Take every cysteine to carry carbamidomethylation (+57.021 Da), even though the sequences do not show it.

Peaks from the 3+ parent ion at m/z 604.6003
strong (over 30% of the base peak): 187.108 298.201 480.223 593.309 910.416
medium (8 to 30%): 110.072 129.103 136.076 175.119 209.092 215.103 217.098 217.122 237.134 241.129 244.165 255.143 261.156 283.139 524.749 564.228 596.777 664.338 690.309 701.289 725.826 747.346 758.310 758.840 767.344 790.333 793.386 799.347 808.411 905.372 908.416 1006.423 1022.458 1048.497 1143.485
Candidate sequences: {"DVM[+15.9949]AHVHTFGHCCPK": 0.99}
Modified residues: oxidation on M3
Chemical formula: C76H114N24O22S3
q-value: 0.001
Source protein: Adenylosuccinate lyase (ADSL, P30566)
Taxon: Homo sapiens
Cleavage: one end was not made by the enzyme
Residues whose order the peaks leave open: D1-V2, H5-V6, P14-K15
Ions assigned:
- a2, 187.108
- y1-H2O, 129.103
- imm(H), 110.072
- y13^2, 799.347
- y13-CH4SO^2, 767.344
- b2, 215.103
- y2, 244.165
- y8, 1006.423
- y4, 564.228
- internal HV, 237.134
- y6, 758.310
- y7, 905.372
- y12^2, 725.826
- y11^2, 690.309
- y13-H2O^2, 790.333
- y9, 1143.485
- y5, 701.289

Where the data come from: The sample derives from Homo sapiens. Proteins were proteolysed with trypsin. Precursors were fragmented using HCD; instrument: Q Exactive.